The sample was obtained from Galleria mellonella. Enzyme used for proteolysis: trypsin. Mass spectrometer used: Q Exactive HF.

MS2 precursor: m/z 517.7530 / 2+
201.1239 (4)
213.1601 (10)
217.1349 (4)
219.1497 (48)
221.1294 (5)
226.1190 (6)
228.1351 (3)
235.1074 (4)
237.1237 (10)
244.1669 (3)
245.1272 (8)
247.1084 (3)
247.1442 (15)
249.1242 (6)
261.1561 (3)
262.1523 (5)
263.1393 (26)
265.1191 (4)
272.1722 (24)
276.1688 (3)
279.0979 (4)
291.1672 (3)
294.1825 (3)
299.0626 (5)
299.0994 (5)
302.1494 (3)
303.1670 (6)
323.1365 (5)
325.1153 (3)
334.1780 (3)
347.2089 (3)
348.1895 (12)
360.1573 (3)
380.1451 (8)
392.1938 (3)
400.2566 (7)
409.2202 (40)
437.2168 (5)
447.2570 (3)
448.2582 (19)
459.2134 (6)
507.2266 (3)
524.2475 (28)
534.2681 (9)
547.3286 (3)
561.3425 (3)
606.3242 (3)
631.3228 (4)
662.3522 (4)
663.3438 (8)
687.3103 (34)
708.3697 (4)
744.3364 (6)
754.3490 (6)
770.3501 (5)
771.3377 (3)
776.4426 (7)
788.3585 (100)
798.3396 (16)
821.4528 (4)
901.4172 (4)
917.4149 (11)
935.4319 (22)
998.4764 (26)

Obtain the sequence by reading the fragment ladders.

The precursor appears at m/z 517.7530 with charge 2+; its neutral mass is 1033.491 Da.

The y-ion series, read from the C-terminus, with a start of 19.018 (water plus a proton):
y2 262.1523: +243.1345 = a gap (could be D + K, or R + S, in either order)
y3 409.2202: +147.0679 = F
y4 524.2475: +115.0273 = D
y5 687.3103: +163.0628 = Y
y6 788.3585: +101.0482 = T
y7 935.4319: +147.0734 = F
From the last y ion to the whole peptide (MH+): 99.07 = V

The b series goes from the N-terminus, and its starting value is a proton (1.007):
b2 247.1442: +246.1369 = a gap (could be F + V, in either order)
b3 348.1895: +101.0453 = T

That gives VFTYDF(243.1345 Da); these steps do not settle the rest.

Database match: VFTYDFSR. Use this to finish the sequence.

- SR: calculated 243.133, observed 243.1345
Whole peptide: calculated 1033.487 Da, measured 1033.491.

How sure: firm
Assignments: {"788.3585": "y6", "219.1497": "a2", "409.2202": "y3", "687.3103": "y5", "524.2475": "y4", "935.4319": "y7", "247.1442": "b2", "348.1895": "b3", "917.4149": "y7-H2O", "237.1237": "int TY-CO", "380.1451": "int TYD", "245.1272": "y2-NH3", "249.1242": "int FT", "459.2134": "y7-H2O++", "770.3501": "y6-H2O", "262.1523": "y2", "221.1294": "int FT-CO", "279.0979": "int YD", "265.1191": "int TY", "235.1074": "int FS", "247.1084": "int TY-H2O", "392.1938": "y3-NH3", "771.3377": "y6-NH3"}